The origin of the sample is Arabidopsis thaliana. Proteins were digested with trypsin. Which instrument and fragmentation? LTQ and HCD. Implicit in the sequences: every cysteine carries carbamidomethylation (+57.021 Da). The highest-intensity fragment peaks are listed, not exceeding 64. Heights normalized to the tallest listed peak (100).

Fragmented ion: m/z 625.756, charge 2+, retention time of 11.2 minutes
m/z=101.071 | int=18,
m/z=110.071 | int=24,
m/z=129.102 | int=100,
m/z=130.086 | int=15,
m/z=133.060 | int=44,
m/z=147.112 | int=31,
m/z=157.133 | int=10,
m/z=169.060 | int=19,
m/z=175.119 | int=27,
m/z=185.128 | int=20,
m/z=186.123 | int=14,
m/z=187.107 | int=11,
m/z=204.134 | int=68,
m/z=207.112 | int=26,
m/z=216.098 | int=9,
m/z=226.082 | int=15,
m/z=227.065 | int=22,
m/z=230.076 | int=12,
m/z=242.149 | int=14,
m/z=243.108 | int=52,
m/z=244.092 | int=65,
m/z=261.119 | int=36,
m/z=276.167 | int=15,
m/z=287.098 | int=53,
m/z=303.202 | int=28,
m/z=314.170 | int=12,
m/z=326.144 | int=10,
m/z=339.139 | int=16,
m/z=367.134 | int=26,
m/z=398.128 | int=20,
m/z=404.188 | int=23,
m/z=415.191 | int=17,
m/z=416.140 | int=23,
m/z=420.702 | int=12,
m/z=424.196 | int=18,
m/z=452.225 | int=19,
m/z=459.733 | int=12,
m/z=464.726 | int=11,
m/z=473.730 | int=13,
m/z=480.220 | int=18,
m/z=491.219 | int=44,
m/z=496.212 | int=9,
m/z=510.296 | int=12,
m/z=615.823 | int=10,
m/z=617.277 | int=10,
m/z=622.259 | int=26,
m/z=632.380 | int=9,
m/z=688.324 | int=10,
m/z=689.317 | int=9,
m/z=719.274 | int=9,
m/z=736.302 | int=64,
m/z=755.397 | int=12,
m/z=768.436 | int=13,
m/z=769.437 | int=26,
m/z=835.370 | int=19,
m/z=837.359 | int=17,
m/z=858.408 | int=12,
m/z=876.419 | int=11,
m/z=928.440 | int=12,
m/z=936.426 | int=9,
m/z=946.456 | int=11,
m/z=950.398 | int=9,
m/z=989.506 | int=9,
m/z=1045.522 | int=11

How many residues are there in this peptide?
Length: 13 residues.

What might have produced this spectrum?
(ac)-SGGGDVNMSGGDR
Certainty: secure

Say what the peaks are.
169.060 b2-18
175.119 y1
216.098 a3
226.082 b3-18
230.076 internal GGD
244.092 b3
287.098 internal GGGD
398.128 b5-18
404.188 y4
416.140 b5
491.219 y5
622.259 y6
719.274 y7-17
736.302 y7
835.370 y8
950.398 y9